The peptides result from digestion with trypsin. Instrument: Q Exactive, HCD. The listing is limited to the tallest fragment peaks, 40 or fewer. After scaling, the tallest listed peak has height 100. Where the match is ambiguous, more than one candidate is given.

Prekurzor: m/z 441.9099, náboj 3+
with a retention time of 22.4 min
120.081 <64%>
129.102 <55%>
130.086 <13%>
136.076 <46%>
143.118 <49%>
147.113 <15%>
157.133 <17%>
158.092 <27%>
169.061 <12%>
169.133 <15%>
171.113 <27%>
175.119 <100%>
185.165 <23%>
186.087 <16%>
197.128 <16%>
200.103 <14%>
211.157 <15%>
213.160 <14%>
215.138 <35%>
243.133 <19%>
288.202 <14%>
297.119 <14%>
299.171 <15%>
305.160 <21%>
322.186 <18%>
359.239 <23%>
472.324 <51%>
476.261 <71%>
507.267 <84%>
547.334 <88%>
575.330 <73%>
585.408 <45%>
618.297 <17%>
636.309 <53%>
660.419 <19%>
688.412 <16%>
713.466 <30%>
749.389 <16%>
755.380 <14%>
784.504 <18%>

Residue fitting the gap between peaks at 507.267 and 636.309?
A difference of 129.042 is observed; it matches glutamate (E), residue mass 129.043.

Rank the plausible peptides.
RVYGVLEGQFR [almost certain, 99%]

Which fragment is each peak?
ion	m/z
b2-NH3(2+)	120.081
Y immonium	136.076
y1-NH3	158.092
y1	175.119
int(VL-CO)	185.165
int(GQ)	186.087
int(VL)	213.160
int(LE-CO)	215.138
int(LE)	243.133
y2-NH3	305.160
y2	322.186
b4	476.261
y4	507.267
a5	547.334
b5	575.330
y5-H2O	618.297
y5	636.309
a6	660.419
b6	688.412
y6	749.389

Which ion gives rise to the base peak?
The ion observed at m/z 175.119 is y1. It represents the last residue (R), charge 1+.